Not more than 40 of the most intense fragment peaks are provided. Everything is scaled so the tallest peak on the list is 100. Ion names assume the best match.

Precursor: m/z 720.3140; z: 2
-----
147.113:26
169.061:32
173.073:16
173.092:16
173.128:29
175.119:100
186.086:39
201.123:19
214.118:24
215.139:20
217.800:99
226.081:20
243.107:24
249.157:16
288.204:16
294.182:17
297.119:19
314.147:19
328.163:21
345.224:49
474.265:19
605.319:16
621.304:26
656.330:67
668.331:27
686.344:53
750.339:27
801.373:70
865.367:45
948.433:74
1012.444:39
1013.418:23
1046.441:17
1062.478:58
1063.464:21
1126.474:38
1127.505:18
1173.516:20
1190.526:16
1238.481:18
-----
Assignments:
| m/z | ion |
|---|---|
| 175.119 | y1+ |
| 288.204 | y2+ |
| 345.224 | y3+ |
| 474.265 | y4+ |
| 621.304 | y5+ |
| 750.339 | y6+ |
| 865.367 | y7+ |
| 1012.444 | y8+ |
| 1126.474 | y9+ |
| 186.086 | b2+ |
| 314.147 | b3+ |
| 686.344 | y6-CH4SO+ |
| 801.373 | y7-CH4SO+ |
| 948.433 | y8-CH4SO+ |
| 1062.478 | y9-CH4SO+ |
| 169.061 | b2-NH3+ |
| 297.119 | b3-NH3+ |
Assignment: ANQNFDEM(ox)EGIR
Conf.: 0.99
Modifications: oxidation on M8 | Molecular formula: C58H90N18O23S | Backbone bonds with an ion: 10 of 11 | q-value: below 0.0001 | Protein: Kinase D-interacting substrate of 220 kDa (KIDINS220, Q9ULH0) | Location: 1695-1706 | Order not fixed by the main ion series: A1-N2

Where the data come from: In terms of species, the sample is from Homo sapiens. Experimental condition: material: cells; extract: streptavidin pull-down of biotinylated proteins. Proteins were subjected to digestion with trypsin. The instrument in this experiment was Q Exactive HF. Where isotope peaks gave a fragment's charge, it was converted to its singly charged m/z.